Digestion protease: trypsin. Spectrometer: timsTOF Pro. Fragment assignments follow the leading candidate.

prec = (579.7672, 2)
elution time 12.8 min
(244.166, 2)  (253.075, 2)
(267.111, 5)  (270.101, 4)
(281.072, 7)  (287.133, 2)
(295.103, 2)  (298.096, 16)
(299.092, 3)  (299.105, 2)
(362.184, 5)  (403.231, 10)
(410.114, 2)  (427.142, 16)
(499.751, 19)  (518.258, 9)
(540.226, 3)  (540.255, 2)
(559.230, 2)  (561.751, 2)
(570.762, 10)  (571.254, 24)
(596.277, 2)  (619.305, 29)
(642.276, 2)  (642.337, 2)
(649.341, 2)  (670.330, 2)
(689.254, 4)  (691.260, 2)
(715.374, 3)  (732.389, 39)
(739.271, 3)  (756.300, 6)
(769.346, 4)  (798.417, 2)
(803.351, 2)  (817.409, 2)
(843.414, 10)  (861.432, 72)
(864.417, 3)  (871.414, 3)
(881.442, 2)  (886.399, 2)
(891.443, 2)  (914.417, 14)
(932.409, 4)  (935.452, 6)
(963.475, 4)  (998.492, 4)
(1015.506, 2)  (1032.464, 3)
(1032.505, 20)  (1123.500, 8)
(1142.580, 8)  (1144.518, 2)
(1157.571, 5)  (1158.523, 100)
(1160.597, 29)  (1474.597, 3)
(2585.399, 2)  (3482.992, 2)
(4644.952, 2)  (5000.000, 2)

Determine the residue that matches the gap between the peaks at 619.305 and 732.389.
Here the gap is 113.084, a match for leucine or isoleucine (L/I) with its residue mass of 113.084.

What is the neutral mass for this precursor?
Computed: 1157.520 Da. Method: (m/z − 1.00728) × 2.

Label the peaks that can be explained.
267.11 is internal-HE, 270.10 is a2, 287.13 is y2-NH3, 298.10 is b2, 403.23 is y3, 427.14 is b3, 499.75 is y8(2+), 518.26 is y4, 540.23 is b4, 570.76 is prec-H2O(2+), 571.25 is prec-NH3(2+), 619.31 is y5, 732.39 is y6, 756.30 is b6, 843.41 is y7-H2O, 861.43 is y7, 998.49 is y8, 1158.52 is prec

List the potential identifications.
C(+57.02)HELTDVER [confident]

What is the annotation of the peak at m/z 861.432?
The ion y7 gives the peak at m/z 861.432; it corresponds to the last 7 residues (ELTDVER), charge 1+.

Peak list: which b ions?
b2, b3, b4 and b6.